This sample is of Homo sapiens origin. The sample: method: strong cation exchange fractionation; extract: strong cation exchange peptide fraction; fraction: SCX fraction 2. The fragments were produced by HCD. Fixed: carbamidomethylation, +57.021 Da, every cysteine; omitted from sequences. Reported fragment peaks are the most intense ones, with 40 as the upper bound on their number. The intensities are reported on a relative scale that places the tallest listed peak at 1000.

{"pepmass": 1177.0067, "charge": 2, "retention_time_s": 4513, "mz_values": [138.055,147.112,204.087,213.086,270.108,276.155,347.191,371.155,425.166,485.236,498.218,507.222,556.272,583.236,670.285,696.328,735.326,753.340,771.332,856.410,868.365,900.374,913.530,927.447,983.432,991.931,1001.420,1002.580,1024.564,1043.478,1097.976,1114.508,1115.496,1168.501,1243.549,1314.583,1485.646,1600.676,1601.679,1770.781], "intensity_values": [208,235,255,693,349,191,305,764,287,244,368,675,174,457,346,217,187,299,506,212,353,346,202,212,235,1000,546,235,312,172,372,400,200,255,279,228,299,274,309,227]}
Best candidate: TGPDPDGLDGNAELTETYCAEK
Probability: 99%
Theoretical neutral mass: 2352.0064 Da; Backbone bonds with an ion: 16 of 21
Peak assignments: 147.11 -> y1 | 213.09 -> int. PD | 270.11 -> int. GPD | 276.16 -> y2 | 347.19 -> y3 | 371.16 -> b4 | 425.17 -> int. PDPD | 498.22 -> int. PDGLD | 507.22 -> y4 | 583.24 -> b6 | 670.29 -> y5 | 735.33 -> b8-H2O | 753.34 -> b8 | 771.33 -> y6 | 868.37 -> b9 | 900.37 -> y7 | 991.93 -> y18(2+) | 1001.42 -> y8 | 1097.98 -> y20(2+) | 1114.51 -> y9 | 1168.50 -> p-NH3(2+) | 1243.55 -> y10 | 1314.58 -> y11 | 1485.65 -> y13 | 1600.68 -> y14 | 1601.68 -> y14 13C | 1770.78 -> y16